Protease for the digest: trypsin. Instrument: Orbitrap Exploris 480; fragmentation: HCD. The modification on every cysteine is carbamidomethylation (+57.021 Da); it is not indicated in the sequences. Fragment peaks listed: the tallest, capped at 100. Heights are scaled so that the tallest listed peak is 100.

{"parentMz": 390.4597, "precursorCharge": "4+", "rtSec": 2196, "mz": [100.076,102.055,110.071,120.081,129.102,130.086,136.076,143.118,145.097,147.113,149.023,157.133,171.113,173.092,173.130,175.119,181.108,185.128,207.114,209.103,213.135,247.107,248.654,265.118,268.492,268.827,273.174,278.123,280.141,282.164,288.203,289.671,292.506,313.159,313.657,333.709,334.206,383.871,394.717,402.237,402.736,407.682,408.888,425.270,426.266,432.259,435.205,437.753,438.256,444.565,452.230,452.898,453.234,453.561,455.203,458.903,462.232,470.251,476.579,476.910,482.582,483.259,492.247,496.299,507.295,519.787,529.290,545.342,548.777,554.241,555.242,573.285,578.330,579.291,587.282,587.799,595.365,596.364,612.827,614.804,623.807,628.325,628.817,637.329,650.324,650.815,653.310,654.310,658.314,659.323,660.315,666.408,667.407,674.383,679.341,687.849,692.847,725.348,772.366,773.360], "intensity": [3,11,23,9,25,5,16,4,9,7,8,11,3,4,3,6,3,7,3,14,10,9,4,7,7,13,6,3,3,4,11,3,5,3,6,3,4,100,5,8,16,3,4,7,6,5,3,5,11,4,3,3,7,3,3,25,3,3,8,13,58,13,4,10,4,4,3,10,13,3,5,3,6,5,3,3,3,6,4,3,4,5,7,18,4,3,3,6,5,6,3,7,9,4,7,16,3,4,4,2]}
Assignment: IATVRDDNELREK - secure
Mods: none
Molecular formula: C64H111N21O24
Monoisotopic mass: 1557.8111 Da
Precursor error: -0.9 ppm
Bonds covered: 10 of 12
Residues the ladder does not order: R5-D6, R11-E12
Peak labels: y12^3+ 482.58; y11^3+ 458.90; y1-H2O 129.10; y10^2+ 637.33; y11^2+ 687.85; imm(E) 102.06; a2 157.13; y4 545.34; y10-NH3^2+ 628.82; y11-NH3^2+ 679.34; b2 185.13; y1 147.11; y4^2+ 273.17; y3 432.26; y6^2+ 394.72; y1-NH3 130.09; y10-H2O^2+ 628.33; y5 674.38; y7^2+ 452.23; y9^2+ 587.80